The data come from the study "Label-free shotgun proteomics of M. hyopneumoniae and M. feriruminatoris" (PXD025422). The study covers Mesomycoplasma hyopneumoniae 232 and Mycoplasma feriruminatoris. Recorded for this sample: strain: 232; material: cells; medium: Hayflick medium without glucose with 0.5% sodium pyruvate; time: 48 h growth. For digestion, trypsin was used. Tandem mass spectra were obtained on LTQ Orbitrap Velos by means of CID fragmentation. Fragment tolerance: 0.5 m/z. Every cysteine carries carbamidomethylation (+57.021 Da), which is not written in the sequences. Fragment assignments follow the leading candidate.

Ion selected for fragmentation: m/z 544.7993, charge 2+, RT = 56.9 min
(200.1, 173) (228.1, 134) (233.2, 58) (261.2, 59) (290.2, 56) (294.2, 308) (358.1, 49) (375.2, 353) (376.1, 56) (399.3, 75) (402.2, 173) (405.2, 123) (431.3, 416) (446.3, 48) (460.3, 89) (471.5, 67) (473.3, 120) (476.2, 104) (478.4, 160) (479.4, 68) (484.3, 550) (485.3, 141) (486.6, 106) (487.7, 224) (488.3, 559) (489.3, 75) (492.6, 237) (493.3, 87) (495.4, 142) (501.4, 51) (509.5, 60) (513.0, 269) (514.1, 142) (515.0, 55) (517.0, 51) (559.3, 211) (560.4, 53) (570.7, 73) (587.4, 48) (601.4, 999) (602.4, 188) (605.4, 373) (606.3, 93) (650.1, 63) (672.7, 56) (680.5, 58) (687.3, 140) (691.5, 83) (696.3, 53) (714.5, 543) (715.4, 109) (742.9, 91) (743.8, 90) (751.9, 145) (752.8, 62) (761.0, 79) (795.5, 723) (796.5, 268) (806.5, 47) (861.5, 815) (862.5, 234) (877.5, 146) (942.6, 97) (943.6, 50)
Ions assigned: y3 +NLR at 402.2, y4 +A at 473.3, y6 +AG at 601.4, y7 +I at 714.5, y8 +M[Oxidation] at 861.5, y8²⁺ at 431.3, b2 +NI at 228.1, b3 +M[Oxidation] at 375.2, b4 +I at 488.3, b5 +A at 559.3, b7 +GA at 687.3, b3-NH3 at 358.1, a2 at 200.1, a4 at 460.3, b3 iso1 at 376.1, b4 iso1 at 489.3, b5 iso1 at 560.4, y6 iso1 at 602.4, y7 iso1 at 715.4, y8 iso1 at 862.5
Ranking:
1) NIM[Oxidation]IAGANLR | 99%
Molecular formula: C45H81N15O14S | Matched intensity: 48% | Bonds covered: 6 of 9 | Species: Mesomycoplasma hyopneumoniae | Residues whose order the peaks leave open: N1-I2, N8-R10